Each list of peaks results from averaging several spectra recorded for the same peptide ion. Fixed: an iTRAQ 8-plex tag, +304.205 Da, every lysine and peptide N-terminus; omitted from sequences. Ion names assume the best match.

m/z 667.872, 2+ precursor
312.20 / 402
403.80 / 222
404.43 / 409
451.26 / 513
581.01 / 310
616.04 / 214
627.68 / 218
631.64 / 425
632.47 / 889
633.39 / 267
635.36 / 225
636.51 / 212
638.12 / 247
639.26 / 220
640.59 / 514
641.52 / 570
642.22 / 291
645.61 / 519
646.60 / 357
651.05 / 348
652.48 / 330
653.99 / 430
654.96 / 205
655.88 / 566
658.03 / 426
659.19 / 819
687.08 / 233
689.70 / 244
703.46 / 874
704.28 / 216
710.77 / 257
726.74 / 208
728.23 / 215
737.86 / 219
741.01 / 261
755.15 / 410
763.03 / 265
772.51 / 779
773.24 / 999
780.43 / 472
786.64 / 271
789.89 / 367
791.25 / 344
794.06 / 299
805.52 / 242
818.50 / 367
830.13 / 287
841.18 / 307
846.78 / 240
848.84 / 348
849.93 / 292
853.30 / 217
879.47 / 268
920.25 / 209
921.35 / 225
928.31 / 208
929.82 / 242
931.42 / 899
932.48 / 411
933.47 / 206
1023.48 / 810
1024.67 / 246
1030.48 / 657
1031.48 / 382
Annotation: 312.20 -> y2; 404.43 -> b1; 632.47 -> b3; 633.39 -> b3 isotope; 659.19 -> parent-H2O++; 703.46 -> y5; 704.28 -> y5 isotope; 818.50 -> y6; 931.42 -> y7; 932.48 -> y7 isotope
Potential peptides:
1. VLDVYEHR | 95%
Modified residues: only the fixed ones
Chemical formula: C53[13C]7H95N16[15N]O17
Share of listed intensity explained: 23%
Cleavages seen: 4 of 7

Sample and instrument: The sample was prepared from Arabidopsis thaliana. Fragmentation: CID. Fragment m/z values are accurate only to about 0.5.